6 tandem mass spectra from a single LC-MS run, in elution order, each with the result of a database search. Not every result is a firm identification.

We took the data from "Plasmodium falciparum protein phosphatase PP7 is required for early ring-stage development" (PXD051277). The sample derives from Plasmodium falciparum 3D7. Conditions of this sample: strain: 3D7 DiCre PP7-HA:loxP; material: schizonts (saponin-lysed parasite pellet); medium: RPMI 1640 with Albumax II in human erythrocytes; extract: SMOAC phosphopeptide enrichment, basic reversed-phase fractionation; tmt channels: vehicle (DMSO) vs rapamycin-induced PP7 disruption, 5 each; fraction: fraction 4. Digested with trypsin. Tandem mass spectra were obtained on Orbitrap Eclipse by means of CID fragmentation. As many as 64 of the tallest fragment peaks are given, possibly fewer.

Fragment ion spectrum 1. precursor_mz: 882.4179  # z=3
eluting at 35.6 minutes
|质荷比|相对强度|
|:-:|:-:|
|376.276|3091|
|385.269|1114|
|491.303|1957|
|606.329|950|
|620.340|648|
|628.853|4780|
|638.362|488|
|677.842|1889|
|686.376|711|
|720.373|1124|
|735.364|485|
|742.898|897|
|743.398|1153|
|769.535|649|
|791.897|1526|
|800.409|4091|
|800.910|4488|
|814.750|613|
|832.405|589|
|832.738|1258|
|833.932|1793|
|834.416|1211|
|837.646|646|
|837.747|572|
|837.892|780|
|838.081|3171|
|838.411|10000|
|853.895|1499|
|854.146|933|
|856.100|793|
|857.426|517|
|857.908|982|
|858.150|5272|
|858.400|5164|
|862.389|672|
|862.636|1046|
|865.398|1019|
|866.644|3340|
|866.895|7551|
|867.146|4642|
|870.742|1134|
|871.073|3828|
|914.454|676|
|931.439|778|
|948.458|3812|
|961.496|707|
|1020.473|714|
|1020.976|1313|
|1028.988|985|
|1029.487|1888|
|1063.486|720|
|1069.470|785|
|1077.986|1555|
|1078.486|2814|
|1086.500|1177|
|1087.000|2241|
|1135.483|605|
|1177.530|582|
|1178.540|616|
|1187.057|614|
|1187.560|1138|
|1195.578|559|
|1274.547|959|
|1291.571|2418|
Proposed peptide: [+229.1629]-K[+229.1629]IS[+79.9663]GSNNDNNDNNNDDK[+229.1629], probability 0.85; alternatively [+229.1629]-K[+229.1629]ISGS[+79.9663]NNDNNDNNNDDK[+229.1629], probability 0.10
These differ only in where the modification sits.
Molecular formula: C94[13C]12H173N29[15N]3O44P
Calculated monoisotopic mass: 2644.2335 Da
Precursor error: -0.6 ppm
From protein: Sodium/hydrogen exchanger (PF3D7_1303500, Q8IET0)
Stretches of unproven order: K1-D8
Ion assignments (first sequence):
y(1): 376.28
b(3)-H3PO4(2+): 385.27
y(2): 491.30
y(3): 606.33
b(8)-H3PO4(2+): 628.85
b(8)(2+): 677.84
y(4): 720.37
b(10)-H3PO4(2+): 742.90
b(10)-H3PO4(2+) 13C: 743.40
b(3)-H3PO4: 769.54
b(11)-H3PO4(2+): 800.41
b(11)-H3PO4(2+) 13C: 800.91
y(5): 834.42
b(12)-H3PO4(2+): 857.43
b(13)-H3PO4(2+): 914.45
y(6)-NH3: 931.44
y(6): 948.46
b(15)-H3PO4(2+): 1028.99
b(15)-H3PO4(2+) 13C: 1029.49
y(7): 1063.49
b(15)-NH3(2+): 1069.47
b(15)(2+): 1077.99
b(15)(2+) 13C: 1078.49
b(16)-H3PO4(2+): 1086.50
b(16)-H3PO4(2+) 13C: 1087.00
b(16)(2+): 1135.48
y(8): 1177.53
y(8) 13C: 1178.54
y(9)-NH3: 1274.55
y(9): 1291.57

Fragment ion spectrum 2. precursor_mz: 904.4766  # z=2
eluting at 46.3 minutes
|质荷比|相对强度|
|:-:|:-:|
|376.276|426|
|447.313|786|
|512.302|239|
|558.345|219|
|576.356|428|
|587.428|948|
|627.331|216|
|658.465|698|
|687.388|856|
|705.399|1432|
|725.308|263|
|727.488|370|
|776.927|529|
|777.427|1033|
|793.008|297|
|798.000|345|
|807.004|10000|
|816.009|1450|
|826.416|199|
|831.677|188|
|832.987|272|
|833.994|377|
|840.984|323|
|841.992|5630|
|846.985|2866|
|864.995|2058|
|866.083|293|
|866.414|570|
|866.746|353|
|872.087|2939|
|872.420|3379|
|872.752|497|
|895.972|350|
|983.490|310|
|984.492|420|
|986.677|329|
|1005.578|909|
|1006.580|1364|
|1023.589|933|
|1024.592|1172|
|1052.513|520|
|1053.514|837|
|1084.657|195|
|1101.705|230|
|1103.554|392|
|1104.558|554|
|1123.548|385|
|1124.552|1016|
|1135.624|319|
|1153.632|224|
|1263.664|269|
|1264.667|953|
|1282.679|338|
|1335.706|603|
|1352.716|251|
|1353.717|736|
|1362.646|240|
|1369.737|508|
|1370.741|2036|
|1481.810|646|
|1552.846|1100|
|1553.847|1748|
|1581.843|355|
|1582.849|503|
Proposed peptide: [+229.1629]-K[+229.1629]AS[+79.9663]YDEEAK[+229.1629], probability 0.99
Molecular formula: C68[13C]12H130N14[15N]3O27P
Calculated monoisotopic mass: 1806.9373 Da
Precursor error: +0.7 ppm
From protein: Serine/threonine protein kinase, putative (PF3D7_1450000, Q8IKX5)
Stretches of unproven order: Y4-D5
Ion assignments:
y(1): 376.28
y(2): 447.31
y(3)-H2O: 558.35
y(3): 576.36
b(1): 587.43
b(2): 658.47
y(4)-H2O: 687.39
y(4): 705.40
b(3)-H3PO4: 727.49
y(6): 983.49
b(5)-H3PO4: 1005.58
y(7)-H3PO4: 1052.51
b(5): 1103.55
y(8)-H3PO4: 1123.55
b(7)-H3PO4: 1263.66

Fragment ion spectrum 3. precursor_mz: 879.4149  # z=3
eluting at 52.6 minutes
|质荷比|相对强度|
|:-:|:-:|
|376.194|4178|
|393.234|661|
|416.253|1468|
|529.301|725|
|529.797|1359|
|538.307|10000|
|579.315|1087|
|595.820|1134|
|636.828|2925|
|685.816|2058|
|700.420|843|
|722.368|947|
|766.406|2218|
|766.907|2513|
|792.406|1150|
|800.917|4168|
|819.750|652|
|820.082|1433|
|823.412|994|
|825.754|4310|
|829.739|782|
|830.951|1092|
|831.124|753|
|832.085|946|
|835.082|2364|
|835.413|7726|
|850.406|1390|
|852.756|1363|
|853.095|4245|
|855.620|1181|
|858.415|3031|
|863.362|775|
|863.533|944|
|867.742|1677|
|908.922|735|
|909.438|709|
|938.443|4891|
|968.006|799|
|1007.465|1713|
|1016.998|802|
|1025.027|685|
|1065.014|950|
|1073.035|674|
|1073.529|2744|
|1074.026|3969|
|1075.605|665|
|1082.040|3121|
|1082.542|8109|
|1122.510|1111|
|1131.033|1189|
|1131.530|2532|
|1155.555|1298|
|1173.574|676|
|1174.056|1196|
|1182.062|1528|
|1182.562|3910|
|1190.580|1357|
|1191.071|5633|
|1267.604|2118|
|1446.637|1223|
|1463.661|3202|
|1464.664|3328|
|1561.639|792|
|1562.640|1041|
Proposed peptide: [+229.1629]-YNTNTDS[+79.9663]NNIDIK[+229.1629]NDNSR, probability 0.99
Molecular formula: C99[13C]8H173N30[15N]2O43P
Calculated monoisotopic mass: 2635.2281 Da
Precursor error: -2.0 ppm
From protein: Monocarboxylate transporter, putative (PF3D7_0926400, C0H564)
Stretches of unproven order: N2-N4, N8-I10, I12-D15, N16-R18
Ion assignments:
y(3): 376.19
b(1): 393.23
y(7)-H2O(2+): 529.30
y(7)-NH3(2+): 529.80
y(7)(2+): 538.31
y(8)(2+): 595.82
int DIK[+229.1629]N: 700.42
b(4): 722.37
y(11)(2+): 766.41
y(11)(2+) 13C: 766.91
y(12)-H3PO4(2+): 800.92
b(5): 823.41
b(6): 938.44
b(7)-H3PO4: 1007.47
y(7): 1075.61
b(15)-H3PO4(2+): 1082.04
y(17)(2+): 1122.51
b(15)(2+): 1131.03
b(15)(2+) 13C: 1131.53
b(11)-H3PO4: 1463.66
b(11)-H3PO4 13C: 1464.66
b(11): 1561.64
b(11) 13C: 1562.64

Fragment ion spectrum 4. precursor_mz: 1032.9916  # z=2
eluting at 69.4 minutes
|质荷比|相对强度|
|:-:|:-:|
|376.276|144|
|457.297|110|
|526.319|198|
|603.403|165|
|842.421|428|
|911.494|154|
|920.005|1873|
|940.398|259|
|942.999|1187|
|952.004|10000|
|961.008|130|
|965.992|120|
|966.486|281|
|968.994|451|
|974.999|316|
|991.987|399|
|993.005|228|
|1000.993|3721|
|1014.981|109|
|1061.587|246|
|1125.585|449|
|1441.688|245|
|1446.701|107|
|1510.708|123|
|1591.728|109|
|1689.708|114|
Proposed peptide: [+229.1629]-NIS[+79.9663]NSDM[+15.9949]EM[+15.9949]VNLK[+229.1629], probability 0.85
Molecular formula: C76[13C]8H144N19[15N]2O32PS2
Calculated monoisotopic mass: 2063.9674 Da
Precursor error: +0.6 ppm
From protein: Protein CINCH (PF3D7_0407800, Q9U0K8)
Stretches of unproven order: N1-I2, N4-D6, M7-V10, N11-L12
Ion assignments:
y(1): 376.28
b(2): 457.30
b(3)-H3PO4: 526.32
y(3): 603.40
b(6)-H3PO4: 842.42
b(6): 940.40
precursor-CH4SO(2+): 1000.99
y(7)-CH4SO: 1061.59
y(7): 1125.59
y(10): 1441.69
y(11)-H3PO4: 1510.71
b(12)-H3PO4: 1591.73
b(12): 1689.71

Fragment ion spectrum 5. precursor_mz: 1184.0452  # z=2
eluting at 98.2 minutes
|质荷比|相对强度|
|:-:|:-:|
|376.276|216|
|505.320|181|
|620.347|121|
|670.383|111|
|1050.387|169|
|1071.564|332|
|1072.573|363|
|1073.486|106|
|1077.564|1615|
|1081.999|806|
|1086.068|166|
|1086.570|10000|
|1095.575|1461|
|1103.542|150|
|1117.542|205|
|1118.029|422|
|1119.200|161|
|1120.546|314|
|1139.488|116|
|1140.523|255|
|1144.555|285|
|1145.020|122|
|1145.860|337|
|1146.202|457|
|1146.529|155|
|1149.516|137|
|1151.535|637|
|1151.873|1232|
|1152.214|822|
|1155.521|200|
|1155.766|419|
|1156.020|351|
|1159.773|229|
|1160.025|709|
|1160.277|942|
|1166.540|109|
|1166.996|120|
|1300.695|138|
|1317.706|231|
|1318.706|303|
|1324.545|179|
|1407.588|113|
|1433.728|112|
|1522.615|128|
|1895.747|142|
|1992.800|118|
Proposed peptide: [+229.1629]-QRSS[+79.9663]S[+79.9663]DFIQNEYFK[+229.1629], probability 0.30; alternatively [+229.1629]-QRS[+79.9663]SS[+79.9663]DFIQNEYFK[+229.1629], probability 0.30
These differ only in where the modification sits.
Ion assignments (first sequence):
y(1): 376.28
b(4)-H3PO4: 670.38
b(6): 1050.39
y(8)-NH3: 1300.70
y(8): 1317.71
y(8) 13C: 1318.71
y(13)-NH3: 1992.80

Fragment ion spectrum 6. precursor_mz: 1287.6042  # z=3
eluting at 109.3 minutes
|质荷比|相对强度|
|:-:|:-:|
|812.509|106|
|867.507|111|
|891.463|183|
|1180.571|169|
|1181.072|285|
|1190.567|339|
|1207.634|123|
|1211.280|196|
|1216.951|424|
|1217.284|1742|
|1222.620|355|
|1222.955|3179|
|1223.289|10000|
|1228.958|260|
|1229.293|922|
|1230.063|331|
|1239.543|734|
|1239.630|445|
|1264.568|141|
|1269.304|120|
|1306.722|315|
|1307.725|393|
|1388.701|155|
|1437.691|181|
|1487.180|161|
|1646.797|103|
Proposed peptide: [+229.1629]-ENIILHEIDK[+229.1629]S[+79.9663]S[+79.9663]ENQEVEEDQEEEK[+229.1629], probability 0.60
Ion assignments:
b(5): 812.51
y(5): 891.46
y(8): 1264.57
b(9): 1306.72
b(9) 13C: 1307.73